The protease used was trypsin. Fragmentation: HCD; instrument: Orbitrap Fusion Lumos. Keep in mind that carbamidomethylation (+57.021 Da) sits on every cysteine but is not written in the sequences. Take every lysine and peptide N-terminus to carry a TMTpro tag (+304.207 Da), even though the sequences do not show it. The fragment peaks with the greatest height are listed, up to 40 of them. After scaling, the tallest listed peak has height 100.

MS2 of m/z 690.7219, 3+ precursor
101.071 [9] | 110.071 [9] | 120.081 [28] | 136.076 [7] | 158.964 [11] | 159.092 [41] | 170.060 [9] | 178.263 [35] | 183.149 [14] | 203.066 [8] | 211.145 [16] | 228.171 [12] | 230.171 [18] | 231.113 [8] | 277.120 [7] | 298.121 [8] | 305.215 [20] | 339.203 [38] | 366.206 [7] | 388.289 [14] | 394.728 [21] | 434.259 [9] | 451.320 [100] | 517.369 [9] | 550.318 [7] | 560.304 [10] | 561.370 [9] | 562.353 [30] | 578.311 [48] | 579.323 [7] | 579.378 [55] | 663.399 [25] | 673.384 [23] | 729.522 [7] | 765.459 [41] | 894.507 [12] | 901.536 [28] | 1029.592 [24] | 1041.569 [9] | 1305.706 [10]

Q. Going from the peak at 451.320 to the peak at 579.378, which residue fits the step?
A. The gap amounts to 128.058; the matching residue is glutamine (Q) at residue mass 128.059.

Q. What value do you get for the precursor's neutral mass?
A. The expression (m/z − 1.00728) × 3 evaluates to 2069.144 Da.

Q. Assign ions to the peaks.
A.
imm Q	101.071
imm F	120.081
imm W	159.092
LP-CO internal	183.149
LP internal	211.145
FE internal	277.120
intact tag	305.215
PLQ internal	339.203
b1+	434.259
y1+	451.320
a3+	550.318
b3-H2O+	560.304
y2-H2O+	561.370
y2-NH3+	562.353
b3+	578.311
y2+	579.378
b4-H2O+	673.384
y3+	765.459
y4+	894.507
b6+	901.536
b7+	1029.592
y5+	1041.569
b9+	1305.706

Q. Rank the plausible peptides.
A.
1) EGSLPLQFEWQK 99%

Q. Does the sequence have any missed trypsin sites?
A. Missed cleavages: none.